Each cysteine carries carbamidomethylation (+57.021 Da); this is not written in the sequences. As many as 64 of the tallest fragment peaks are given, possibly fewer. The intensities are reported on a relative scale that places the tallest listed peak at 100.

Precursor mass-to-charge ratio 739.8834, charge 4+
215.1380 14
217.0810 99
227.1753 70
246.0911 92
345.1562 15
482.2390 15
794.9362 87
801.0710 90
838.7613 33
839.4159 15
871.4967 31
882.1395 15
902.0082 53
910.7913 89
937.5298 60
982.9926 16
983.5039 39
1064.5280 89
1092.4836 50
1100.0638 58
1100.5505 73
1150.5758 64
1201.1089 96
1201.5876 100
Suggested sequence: LLSEITTAYTEKEDQAGLEALRTFEK - 0.90
PTMs: none
Monoisotopic mass: 2955.5077 Da
Cleavages seen: 7 of 25
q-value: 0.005
From protein: Protein translocase subunit SecA (secA, Q88N69)
Location: 739-764
Organism: Pseudomonas putida
Stretches of unproven order: S3-E4, T10-K26
Explained peaks: 217.0810 is internal SE; 1201.1089 is y21(2+); 801.0710 is y21(3+); 910.7913 is y24(3+); 1064.5280 is y18(2+); 227.1753 is b2; 1150.5758 is y20(2+); 1100.0638 is y19(2+); 838.7613 is y22(3+); 982.9926 is y17(2+); 215.1380 is internal IT

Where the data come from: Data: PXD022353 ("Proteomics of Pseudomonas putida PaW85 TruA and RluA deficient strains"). Organism(s): Pseudomonas putida KT2440. Conditions of this sample: strain: PaW85 (KT2440 isogenic); material: whole cells; genotype: rluA deletion; medium: M9 glucose + casamino acids; time: mid-log phase. The protease here was trypsin. Measurements were performed with LTQ Orbitrap XL as the instrument.